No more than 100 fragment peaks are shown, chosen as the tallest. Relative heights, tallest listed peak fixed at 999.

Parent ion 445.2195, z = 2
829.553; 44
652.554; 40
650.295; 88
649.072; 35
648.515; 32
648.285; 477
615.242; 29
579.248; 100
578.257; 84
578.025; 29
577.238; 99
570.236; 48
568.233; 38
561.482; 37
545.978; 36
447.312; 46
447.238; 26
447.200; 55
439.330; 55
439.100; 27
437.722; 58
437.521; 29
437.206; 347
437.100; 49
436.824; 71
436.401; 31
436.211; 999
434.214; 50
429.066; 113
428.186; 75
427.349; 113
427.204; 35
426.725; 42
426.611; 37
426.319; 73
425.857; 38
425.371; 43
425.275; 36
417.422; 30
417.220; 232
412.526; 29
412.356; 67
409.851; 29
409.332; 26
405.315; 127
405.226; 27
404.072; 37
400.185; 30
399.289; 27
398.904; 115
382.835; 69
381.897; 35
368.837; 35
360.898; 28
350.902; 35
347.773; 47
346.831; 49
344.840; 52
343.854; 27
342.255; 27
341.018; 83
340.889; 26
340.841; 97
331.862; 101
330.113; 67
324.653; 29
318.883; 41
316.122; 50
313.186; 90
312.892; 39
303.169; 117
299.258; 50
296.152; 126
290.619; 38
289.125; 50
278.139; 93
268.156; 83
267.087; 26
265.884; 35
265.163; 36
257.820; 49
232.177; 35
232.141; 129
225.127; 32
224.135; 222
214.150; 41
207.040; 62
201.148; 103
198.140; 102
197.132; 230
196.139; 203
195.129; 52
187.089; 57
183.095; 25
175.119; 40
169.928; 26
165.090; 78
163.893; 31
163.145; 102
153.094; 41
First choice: QLAC[+57.0215]NAGR
How sure: 90%
Runners-up: none
Modifications: carbamidomethylation on C4
Error: +1.0 ppm
Matched intensity: 27%
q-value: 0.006
Protein: Chaperonin GroEL (groEL, B2UKV8)
Order not fixed by the main ion series: Q1-L2, N5-A6
Fragment ions: 175.119 -> y1 +R; 232.141 -> y2 +G; 417.220 -> y4 +NA; 289.125 -> y5 2+ +C[+57.0215]; 648.285 -> y6 +A; 324.653 -> y6 2+; 313.186 -> b3 +QLA; 225.127 -> b2-NH3; 570.236 -> b5-NH3; 436.211 -> p-H2O 2+

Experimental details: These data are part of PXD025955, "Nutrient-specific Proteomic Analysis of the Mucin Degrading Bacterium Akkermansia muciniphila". Biological source: Akkermansia muciniphila ATCC BAA-835. For digestion, trypsin was used.